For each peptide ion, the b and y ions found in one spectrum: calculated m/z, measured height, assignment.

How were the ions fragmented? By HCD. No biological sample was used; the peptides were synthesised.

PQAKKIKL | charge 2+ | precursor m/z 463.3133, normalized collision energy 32
132.102 9 y1
226.119 100 b2
260.197 55 y2
297.156 23 b3
333.719 5 b6^2
373.281 8 y3
397.766 97 b7^2
414.787 14 y7^2
425.251 15 b4
501.376 14 y4
553.346 29 b5
629.471 21 y5
666.430 37 b6
700.508 84 y6
828.567 32 y7

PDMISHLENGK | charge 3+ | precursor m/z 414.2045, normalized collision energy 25
147.113 10 y1
204.134 6 y2
213.087 19 b2
318.177 6 y3
341.155 16 b6^2
344.127 6 b3
349.185 10 y6^2
392.701 16 y7^2
397.697 3 b7^2
447.220 13 y4
449.243 19 y8^2
462.218 3 b8^2
514.763 45 y9^2
544.244 3 b5
547.750 3 b10^2
560.304 32 y5
572.277 100 y10^2
681.302 6 b6
697.363 13 y6
784.395 26 y7
897.479 6 y8

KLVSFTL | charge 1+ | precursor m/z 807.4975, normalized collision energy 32
233.150 33 y2
242.186 20 b2
341.255 100 b3
380.218 14 y3
428.287 43 b4
467.250 6 y4
566.318 12 y5
575.355 97 b5
676.403 53 b6
679.403 5 y6

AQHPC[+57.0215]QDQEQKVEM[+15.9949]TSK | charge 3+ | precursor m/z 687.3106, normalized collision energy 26
147.113 3 y1
200.103 10 b2
234.145 3 y2
337.162 45 b3
483.750 3 y8^2
611.271 3 y5
612.300 10 y10^2
710.339 10 y6
725.331 3 b12^2
813.859 6 y13^2
837.331 10 b7
862.385 100 y14^2
930.914 23 y15^2
965.389 3 b8
1094.432 6 b9
1222.491 3 b10

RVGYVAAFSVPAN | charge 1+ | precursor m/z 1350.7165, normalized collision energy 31
301.151 42 y3
575.330 27 b5
646.367 24 b6
717.404 27 b7
864.473 17 b8
951.505 56 b9
1050.573 100 b10
1218.663 78 b12

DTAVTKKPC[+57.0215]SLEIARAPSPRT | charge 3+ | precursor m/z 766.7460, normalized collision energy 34
120.066 3 y1
217.082 10 b2
276.167 2 y2
288.119 22 b3
373.219 3 y3
387.187 10 b4
484.785 5 y9^2
488.235 6 b5
557.304 6 y5
628.341 5 y6
649.365 2 y12^2
722.379 5 b13^2
729.380 3 y13^2
744.425 3 b7
777.906 100 y14^2
841.954 37 y15^2
855.480 2 y8
906.001 21 y16^2
956.525 32 y17^2
1006.060 5 y18^2
1041.578 4 y19^2

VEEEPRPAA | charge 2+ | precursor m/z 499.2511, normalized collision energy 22
161.092 2 y2
229.118 65 b2
256.153 1 y5^2
258.145 6 y3
358.161 12 b3
385.196 4 y7^2
414.246 2 y4
449.717 6 y8^2
454.727 6 b8^2
487.203 15 b4
511.299 50 y5
640.341 18 y6
740.357 4 b6
769.384 100 y7
898.427 18 y8

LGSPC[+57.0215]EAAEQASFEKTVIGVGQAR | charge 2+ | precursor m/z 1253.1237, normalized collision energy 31
175.119 24 y1
246.156 8 y2
258.145 3 b3
374.215 7 y3
431.236 50 y4
515.228 5 b5
530.305 12 y5
587.326 100 y6
644.271 9 b6
700.410 55 y7
715.308 16 b7
799.478 32 y8
860.455 7 y16^2
900.526 44 y9
915.388 17 b9
931.492 11 y18^2
996.013 7 y19^2
1028.621 37 y10
1043.446 8 b10
1076.029 4 y20^2
1114.483 10 b11
1124.555 78 y21^2
1157.664 33 y11
1168.071 18 y22^2
1196.582 17 y23^2
1201.515 6 b12
1304.732 24 y12
1348.584 4 b13
1391.764 53 y13
1462.801 48 y14
1477.626 4 b14
1590.860 32 y15
1719.902 27 y16
1790.940 19 y17
1861.977 11 y18
1918.922 6 b18
1991.019 3 y19

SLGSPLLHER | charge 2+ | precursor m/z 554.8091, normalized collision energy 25
175.119 2 y1
201.123 14 b2
258.145 5 b3
304.162 3 y2
345.177 7 b4
382.724 16 y6^2
426.240 6 y7^2
441.220 6 y3
454.751 19 y8^2
511.293 4 y9^2
555.314 100 b6
667.389 2 y5
668.398 1 b7
764.441 35 y6
805.457 1 b8
851.473 3 y7
908.495 32 y8

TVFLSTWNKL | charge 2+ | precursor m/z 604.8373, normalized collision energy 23
132.102 3 y1
201.123 50 b2
260.197 5 y2
348.192 24 b3
374.240 4 y3
461.276 7 b4
504.779 19 y8^2
539.290 5 b9^2
548.308 2 b5
560.319 6 y4
661.367 9 y5
748.399 40 y6
861.483 24 y7
949.478 3 b8
1008.551 100 y8
1077.573 3 b9

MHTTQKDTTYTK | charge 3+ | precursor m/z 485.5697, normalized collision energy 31
147.113 50 y1
248.160 32 y2
269.107 100 b2
370.154 17 b3
411.224 13 y3
428.724 9 y7^2
471.202 8 b4
512.271 14 y4
543.277 16 y9^2
593.801 46 y10^2
599.261 8 b5
613.319 31 y5
662.331 36 y11^2
728.346 68 y6
856.441 27 y7
984.500 8 y8